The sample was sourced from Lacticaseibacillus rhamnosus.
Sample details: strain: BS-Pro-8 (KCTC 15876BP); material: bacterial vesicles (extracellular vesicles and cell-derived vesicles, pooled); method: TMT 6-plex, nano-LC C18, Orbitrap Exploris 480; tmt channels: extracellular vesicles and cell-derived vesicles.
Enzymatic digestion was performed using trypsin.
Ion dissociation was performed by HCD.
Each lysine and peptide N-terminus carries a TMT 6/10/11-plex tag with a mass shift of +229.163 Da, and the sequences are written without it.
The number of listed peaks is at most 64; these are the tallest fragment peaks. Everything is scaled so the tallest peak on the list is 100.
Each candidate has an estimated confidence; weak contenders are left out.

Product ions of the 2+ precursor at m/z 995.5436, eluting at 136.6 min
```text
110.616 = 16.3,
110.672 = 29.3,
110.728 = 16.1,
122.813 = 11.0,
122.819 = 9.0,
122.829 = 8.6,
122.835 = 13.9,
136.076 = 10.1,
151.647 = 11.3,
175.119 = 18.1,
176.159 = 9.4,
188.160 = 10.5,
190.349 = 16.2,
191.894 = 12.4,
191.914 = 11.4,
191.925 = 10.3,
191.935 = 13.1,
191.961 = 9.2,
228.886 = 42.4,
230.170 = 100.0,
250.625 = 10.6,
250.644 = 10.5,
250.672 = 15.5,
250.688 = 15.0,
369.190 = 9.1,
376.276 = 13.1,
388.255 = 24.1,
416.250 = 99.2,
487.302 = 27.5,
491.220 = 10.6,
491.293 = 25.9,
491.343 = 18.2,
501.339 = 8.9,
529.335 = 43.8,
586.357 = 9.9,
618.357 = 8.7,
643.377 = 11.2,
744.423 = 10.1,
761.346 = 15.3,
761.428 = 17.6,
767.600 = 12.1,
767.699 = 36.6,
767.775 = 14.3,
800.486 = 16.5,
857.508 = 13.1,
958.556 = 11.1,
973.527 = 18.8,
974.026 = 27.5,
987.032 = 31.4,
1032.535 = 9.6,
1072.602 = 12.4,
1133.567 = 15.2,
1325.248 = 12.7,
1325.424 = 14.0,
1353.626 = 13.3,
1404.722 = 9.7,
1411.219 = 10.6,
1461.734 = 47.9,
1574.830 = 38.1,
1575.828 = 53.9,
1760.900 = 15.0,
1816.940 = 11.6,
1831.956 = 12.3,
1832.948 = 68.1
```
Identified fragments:
175.119  y1
618.357  y5
1133.567  y9
1404.722  y12
1461.734  y13
1574.830  y14
416.250  b1
529.335  b2
586.357  b3
643.377  b4
744.423  b5
857.508  b6
958.556  b7
1072.602  b8
388.255  a1
501.339  a2
987.032  parent-NH3^2
230.170  whole tag
1575.828  y14 isotope
Best candidate: WLGGTLTNWNTIQTR (0.99)
Mods: only the fixed ones
Chemical formula: C87[13C]4H141N24[15N]O25
Calculated mass: 1989.0635 Da
Error: +4.6 ppm
Bonds covered: 10 of 14
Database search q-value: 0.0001
Protein match: Small ribosomal subunit protein uS2 (rpsB, A0A2A5L7A9)
Location: 96-110
Observed mass: 1989.073 Da
Order not fixed by the main ion series: W9-N10, T11-T14